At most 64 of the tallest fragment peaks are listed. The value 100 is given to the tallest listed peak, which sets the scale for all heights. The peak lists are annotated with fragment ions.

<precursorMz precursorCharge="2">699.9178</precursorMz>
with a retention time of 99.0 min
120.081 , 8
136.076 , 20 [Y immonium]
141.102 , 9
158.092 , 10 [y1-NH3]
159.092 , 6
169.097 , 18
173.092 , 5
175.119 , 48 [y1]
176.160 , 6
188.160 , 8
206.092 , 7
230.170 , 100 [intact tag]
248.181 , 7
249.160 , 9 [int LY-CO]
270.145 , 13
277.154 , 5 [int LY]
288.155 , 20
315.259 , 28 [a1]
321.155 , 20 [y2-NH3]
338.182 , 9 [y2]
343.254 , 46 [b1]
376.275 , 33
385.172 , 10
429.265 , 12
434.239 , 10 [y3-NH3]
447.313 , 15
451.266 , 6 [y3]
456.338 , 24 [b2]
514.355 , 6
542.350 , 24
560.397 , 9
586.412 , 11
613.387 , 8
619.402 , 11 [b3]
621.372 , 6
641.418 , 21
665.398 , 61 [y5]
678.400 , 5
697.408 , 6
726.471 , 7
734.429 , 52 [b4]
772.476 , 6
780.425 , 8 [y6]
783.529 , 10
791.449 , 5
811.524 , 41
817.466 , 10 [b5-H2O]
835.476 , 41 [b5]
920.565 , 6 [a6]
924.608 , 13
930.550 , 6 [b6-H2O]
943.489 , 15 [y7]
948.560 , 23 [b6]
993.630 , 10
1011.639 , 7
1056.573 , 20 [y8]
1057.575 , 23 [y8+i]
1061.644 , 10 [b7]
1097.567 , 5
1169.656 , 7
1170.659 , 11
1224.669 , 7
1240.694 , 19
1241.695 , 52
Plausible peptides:
1. (+229.16)-LLYDTILYR - 90%
PTMs: a TMT 6/10/11-plex tag on the N-terminus; Matched intensity: 57%; Bonds covered: 8 of 8; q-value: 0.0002; Protein match: GH14121p (Dmel\CG8043, Q9VHN4); Residues: 91-99; Precursor neutral mass: 1397.821 Da; Residues the ladder does not order: none

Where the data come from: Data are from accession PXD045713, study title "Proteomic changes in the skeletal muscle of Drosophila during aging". Taxon: Drosophila melanogaster. Thoraces (50 per sample) homogenised in 8 M urea, LysC/trypsin digestion, TMT 10-plex labelling, pooled, basic pH reverse-phase fractionation, acidic pH C18 nanoLC-MS/MS on Orbitrap Fusion, data-dependent HCD. Enzymatic digestion was performed using trypsin. Precursors were fragmented using HCD; instrument: Orbitrap Fusion.